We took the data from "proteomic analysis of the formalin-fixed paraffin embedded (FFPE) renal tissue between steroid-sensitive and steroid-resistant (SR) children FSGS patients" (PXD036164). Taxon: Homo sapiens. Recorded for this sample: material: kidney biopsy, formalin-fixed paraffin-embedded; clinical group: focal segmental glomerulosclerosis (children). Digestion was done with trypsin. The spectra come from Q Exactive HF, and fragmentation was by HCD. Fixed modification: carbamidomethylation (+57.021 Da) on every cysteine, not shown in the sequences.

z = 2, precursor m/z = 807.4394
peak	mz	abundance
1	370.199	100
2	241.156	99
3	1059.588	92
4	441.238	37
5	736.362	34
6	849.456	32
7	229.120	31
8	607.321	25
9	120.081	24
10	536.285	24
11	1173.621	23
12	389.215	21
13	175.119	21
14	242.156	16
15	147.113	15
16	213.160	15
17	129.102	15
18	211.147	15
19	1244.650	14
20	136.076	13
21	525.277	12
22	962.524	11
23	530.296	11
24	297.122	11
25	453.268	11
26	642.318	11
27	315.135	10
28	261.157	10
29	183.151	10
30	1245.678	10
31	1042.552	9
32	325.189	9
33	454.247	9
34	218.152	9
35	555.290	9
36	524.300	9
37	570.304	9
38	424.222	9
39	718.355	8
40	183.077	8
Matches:
1) [+27.9949]-IVEANPLLEAFGNAK: 90%
Precursor error: +11.3 ppm; Matched intensity: 78%; Backbone bonds with an ion: 12 of 14; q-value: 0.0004; Source protein: Unconventional myosin-VI (MYO6, Q9UM54)
Peak labels:
m/z 120.08: imm F
m/z 129.10: y1-H2O
m/z 147.11: y1
m/z 183.15: internal PL-CO
m/z 211.15: internal PL
m/z 213.16: a2
m/z 218.15: y2
m/z 229.12: internal VE
m/z 241.16: b2
m/z 325.19: internal NPL
m/z 370.20: b3
m/z 389.22: y4
m/z 441.24: b4
m/z 530.30: y10^2
m/z 536.29: y5
m/z 607.32: y6
m/z 718.36: y7-H2O
m/z 736.36: y7
m/z 849.46: y8
m/z 962.52: y9
m/z 1042.55: y10-NH3
m/z 1059.59: y10
m/z 1173.62: y11